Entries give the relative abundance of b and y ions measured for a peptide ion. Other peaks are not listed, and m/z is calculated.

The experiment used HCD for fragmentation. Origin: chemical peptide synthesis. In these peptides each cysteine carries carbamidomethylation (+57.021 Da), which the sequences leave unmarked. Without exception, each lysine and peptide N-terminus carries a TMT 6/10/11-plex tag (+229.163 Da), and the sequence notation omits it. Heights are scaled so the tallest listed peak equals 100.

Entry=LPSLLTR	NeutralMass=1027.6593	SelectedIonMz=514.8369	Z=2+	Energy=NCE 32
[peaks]
175.119 41 y1
276.167 2 y2
343.254 73 b1
343.713 3 y6^2
389.251 2 y3
502.335 2 y4
527.339 10 b3
589.367 3 y5
640.423 34 b4
686.420 100 y6
753.507 31 b5
854.555 18 b6

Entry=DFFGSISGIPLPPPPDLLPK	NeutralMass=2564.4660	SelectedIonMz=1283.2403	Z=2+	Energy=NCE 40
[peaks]
345.197 17 b1
376.276 9 y1
473.328 100 y2
492.266 18 b2
586.413 9 y3
639.334 15 b3
696.355 14 b4
699.497 14 y4
783.387 36 b5
814.524 1 y5
896.472 18 b6
911.576 7 y6
983.504 23 b7
1008.629 27 y7
1040.525 65 b8
1105.682 23 y8
1153.609 45 b9
1202.735 31 y9
1250.662 6 b10
1363.746 9 b11

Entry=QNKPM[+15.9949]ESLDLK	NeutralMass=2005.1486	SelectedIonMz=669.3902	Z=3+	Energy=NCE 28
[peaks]
358.229 23 b1
376.276 30 y1
415.268 82 b3^2
463.795 6 b4^2
472.272 12 b2
489.360 100 y2
537.312 7 b5^2
589.320 14 y8^2
601.834 43 b6^2
604.387 33 y3
645.350 34 b7^2
701.892 22 b8^2
717.471 18 y4
759.405 75 b9^2
767.949 5 y9^2
804.503 25 y5
815.947 13 b10^2
824.971 17 y10^2
829.530 5 b3
933.545 7 y6
1177.634 8 y8

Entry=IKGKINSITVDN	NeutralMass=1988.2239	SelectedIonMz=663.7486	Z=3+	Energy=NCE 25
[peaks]
133.061 64 y1
248.088 100 y2
343.254 9 b1
347.156 27 y3
448.204 27 y4
671.463 27 b6^2
714.979 18 b7^2
757.534 9 b3
771.521 100 b8^2
822.045 73 b9^2
823.996 9 y11^2
871.579 73 b10^2
929.092 82 b11^2

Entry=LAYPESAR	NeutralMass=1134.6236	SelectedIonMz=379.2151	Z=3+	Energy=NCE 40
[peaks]
175.119 100 y1
246.156 13 y2
280.145 10 y5^2
333.188 54 y3
462.231 54 y4
559.283 48 y5
577.355 6 b3
793.384 2 y7

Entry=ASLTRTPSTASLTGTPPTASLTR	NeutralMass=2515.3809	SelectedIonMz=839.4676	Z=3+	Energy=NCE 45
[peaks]
175.119 57 y1
276.167 12 y2
301.207 26 b1
373.214 10 y7^2
379.740 11 b5^2
388.239 28 b2
389.251 10 y3
421.740 15 y8^2
430.264 5 b6^2
476.283 10 y4
501.323 32 b3
522.306 4 b8^2
547.320 17 y5
572.830 7 b9^2
602.371 23 b4
608.348 12 b10^2
648.367 22 y6
651.864 38 b11^2
708.406 12 b12^2
745.420 50 y7
758.472 7 b5
758.930 13 b13^2
787.441 13 b14^2
829.441 4 y17^2
837.965 7 b15^2
842.473 100 y8
943.521 4 y9
1000.542 22 y10
1043.605 4 b8
1101.590 23 y11
1171.642 5 b22^2
1214.674 5 y12
1215.689 4 b10
1301.706 9 y13
1302.721 13 b11
1372.743 4 y14
1473.791 4 y15
1657.875 7 y17